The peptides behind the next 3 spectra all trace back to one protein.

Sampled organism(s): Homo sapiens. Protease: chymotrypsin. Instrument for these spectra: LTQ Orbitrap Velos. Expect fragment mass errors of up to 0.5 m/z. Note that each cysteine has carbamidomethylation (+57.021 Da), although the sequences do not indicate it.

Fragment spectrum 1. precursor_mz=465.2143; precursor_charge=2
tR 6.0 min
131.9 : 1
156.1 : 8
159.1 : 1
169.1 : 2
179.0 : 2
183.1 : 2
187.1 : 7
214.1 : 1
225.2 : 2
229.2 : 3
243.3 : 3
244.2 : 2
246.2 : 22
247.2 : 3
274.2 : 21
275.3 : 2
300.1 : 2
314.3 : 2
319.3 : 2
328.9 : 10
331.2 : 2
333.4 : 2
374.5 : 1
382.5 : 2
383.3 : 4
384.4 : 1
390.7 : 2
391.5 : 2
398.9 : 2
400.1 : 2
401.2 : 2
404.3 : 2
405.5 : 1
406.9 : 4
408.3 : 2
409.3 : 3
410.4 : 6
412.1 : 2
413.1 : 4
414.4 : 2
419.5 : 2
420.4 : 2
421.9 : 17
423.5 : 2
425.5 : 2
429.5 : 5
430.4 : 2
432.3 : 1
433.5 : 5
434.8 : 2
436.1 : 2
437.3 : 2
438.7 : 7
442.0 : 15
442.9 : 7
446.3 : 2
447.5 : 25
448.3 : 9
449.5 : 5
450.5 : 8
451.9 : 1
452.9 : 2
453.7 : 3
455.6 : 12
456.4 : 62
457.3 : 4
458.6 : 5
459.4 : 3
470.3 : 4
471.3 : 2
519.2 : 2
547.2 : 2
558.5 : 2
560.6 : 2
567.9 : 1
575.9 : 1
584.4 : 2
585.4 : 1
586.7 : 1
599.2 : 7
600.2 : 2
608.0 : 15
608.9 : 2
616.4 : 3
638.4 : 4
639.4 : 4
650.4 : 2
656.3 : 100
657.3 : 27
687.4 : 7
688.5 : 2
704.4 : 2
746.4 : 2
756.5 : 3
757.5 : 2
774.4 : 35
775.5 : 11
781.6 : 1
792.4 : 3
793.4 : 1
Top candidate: SWGERASH
Est. probability: 99%
Fragment annotation: 156.1 y1 | 243.3 y2 | 246.2 a2 | 274.2 b2 | 328.9 y6 2+ | 421.9 y7 2+ | 456.4 precursor-H2O 2+ | 470.3 y4 | 471.3 y4 iso1 | 616.4 b5 | 638.4 y6-H2O | 656.3 y6 | 657.3 y6 iso1 | 687.4 b6 | 688.5 b6 iso1 | 756.5 b7-H2O | 757.5 b7-H2O iso1 | 774.4 b7 | 775.5 b7 iso1

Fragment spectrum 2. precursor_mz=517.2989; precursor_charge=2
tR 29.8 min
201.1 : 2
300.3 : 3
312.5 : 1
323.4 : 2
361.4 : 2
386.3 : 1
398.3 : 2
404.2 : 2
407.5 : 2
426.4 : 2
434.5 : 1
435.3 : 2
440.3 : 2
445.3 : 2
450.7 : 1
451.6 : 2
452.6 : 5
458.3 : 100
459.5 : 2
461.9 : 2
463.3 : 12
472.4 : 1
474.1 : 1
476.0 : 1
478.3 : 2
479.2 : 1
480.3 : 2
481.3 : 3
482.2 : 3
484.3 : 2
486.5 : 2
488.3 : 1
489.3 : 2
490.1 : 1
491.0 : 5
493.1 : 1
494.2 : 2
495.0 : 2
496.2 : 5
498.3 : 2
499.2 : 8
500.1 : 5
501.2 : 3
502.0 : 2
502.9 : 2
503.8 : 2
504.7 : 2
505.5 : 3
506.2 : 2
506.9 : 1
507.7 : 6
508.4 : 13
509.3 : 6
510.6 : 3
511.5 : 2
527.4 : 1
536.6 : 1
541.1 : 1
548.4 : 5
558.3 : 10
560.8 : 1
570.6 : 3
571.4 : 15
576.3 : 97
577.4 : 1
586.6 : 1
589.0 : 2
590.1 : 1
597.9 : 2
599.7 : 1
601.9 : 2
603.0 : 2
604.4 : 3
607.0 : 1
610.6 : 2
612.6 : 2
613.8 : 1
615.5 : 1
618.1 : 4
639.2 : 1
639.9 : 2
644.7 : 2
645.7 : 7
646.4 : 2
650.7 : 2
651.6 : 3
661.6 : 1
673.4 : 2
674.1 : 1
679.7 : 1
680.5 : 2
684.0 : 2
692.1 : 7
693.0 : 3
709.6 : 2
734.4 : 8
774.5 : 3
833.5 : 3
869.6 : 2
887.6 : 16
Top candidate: SLVYLPTIQ
Est. probability: 99%
Fragment annotation: 300.3 b3 | 445.3 b4-H2O | 458.3 y4 | 459.5 y4 iso1 | 463.3 b4 | 508.4 precursor-H2O 2+ | 548.4 a5 | 558.3 b5-H2O | 571.4 y5 | 576.3 b5 | 577.4 b5 iso1 | 673.4 b6 | 734.4 y6 | 774.5 b7 | 833.5 y7 | 869.6 b8-H2O | 887.6 b8

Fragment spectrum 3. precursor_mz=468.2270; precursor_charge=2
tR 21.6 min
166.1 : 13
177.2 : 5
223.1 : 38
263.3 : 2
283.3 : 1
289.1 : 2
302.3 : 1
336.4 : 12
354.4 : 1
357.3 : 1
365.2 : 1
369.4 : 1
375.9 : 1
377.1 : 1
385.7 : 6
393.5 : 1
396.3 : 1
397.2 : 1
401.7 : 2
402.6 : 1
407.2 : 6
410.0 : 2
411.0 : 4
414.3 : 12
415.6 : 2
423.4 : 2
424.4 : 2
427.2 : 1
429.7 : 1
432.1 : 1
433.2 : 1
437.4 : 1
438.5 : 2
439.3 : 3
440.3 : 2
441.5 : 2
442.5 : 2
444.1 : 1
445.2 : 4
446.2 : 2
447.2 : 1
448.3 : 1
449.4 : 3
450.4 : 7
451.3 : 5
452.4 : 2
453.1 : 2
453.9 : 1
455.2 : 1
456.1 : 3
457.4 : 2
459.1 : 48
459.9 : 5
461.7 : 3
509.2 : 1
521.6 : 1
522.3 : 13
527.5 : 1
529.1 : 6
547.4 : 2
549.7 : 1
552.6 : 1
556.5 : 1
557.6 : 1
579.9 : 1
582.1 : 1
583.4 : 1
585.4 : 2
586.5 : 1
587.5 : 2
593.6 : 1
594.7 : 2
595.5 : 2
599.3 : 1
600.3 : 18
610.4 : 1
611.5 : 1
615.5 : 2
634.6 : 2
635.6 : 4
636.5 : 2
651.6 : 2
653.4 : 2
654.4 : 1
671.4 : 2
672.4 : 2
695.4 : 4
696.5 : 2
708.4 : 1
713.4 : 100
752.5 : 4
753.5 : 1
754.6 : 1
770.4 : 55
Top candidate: VQGEDALGF
Est. probability: 99%
Fragment annotation: 166.1 y1 | 223.1 y2 | 336.4 y3 | 407.2 y4 | 414.3 b4 | 459.1 precursor-H2O 2+ | 522.3 y5 | 529.1 b5 | 600.3 b6 | 695.4 b7-H2O | 696.5 b7-H2O iso1 | 713.4 b7 | 752.5 b8-H2O | 753.5 b8-H2O iso1 | 770.4 b8

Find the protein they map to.
Galectin-3-binding protein (LGALS3BP, Q08380).

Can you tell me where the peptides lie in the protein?
VQGEDALGF (161-169), SWGERASH (329-336), SLVYLPTIQ (479-487).

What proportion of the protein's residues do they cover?
Coverage: 26 of 585 residues, 4%.